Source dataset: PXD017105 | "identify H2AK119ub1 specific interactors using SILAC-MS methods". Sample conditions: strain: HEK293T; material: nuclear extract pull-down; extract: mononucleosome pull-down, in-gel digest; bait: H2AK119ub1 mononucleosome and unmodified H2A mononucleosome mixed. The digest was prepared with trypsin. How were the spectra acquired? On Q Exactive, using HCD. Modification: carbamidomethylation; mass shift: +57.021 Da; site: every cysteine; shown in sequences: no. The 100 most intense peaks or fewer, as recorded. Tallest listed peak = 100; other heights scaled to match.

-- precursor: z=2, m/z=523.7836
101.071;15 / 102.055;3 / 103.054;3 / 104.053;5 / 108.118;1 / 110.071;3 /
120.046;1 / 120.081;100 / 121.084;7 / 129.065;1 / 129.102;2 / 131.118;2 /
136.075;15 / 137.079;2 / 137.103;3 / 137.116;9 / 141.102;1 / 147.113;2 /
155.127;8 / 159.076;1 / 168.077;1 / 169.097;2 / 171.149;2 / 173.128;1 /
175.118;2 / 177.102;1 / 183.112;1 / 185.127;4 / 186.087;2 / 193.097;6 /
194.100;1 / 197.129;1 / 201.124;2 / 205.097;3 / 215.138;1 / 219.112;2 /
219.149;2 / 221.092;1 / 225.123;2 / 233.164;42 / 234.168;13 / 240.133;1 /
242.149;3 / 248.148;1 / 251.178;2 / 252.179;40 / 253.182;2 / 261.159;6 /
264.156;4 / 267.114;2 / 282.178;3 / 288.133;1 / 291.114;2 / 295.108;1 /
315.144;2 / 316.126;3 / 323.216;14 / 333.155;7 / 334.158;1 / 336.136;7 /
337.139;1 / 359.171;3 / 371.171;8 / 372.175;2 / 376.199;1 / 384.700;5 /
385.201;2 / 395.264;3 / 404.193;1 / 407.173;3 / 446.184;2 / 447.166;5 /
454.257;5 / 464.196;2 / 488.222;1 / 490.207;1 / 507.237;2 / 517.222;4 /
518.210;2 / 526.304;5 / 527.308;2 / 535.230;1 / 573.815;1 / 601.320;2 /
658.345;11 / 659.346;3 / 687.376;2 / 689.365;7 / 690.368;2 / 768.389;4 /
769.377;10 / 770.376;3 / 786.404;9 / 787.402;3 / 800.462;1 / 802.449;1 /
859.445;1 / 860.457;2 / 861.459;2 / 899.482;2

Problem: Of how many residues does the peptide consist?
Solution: 9 residues in total.

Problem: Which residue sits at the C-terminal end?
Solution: Lysine (K).

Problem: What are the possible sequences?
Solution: FLQGFMAPK(+8)
Reliability: 0.99
Lower-ranked matches: -

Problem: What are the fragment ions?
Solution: 101.071 [Q immonium] | 104.053 [M immonium] | 120.081 [F immonium] | 121.084 [F immonium 13C] | 137.116 [y1-18] | 141.102 [int AP-28] | 155.127 [y1] | 169.097 [int AP] | 177.102 [int GF-28] | 186.087 [int QG] | 205.097 [int GF] | 233.164 [a2] | 234.168 [y2-18] | 242.149 [int LQ] | 252.179 [y2] | 253.182 [y2 13C] | 261.159 [b2] | 323.216 [y3] | 333.155 [int QGF] | 334.158 [int QGF 13C] | 336.136 [int GFM] | 337.139 [int GFM 13C] | 407.173 [int GFMA] | 454.257 [y4] | 464.196 [int QGFM] | 601.320 [y5] | 658.345 [y6] | 659.346 [y6 13C] | 769.377 [y7-17] | 770.376 [y7-17 13C] | 786.404 [y7] | 787.402 [y7 13C] | 899.482 [y8]

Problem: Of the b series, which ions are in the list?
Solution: b2.

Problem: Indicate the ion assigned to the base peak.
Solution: The ion F immonium gives the peak at m/z 120.081; it corresponds to the immonium ion of phenylalanine.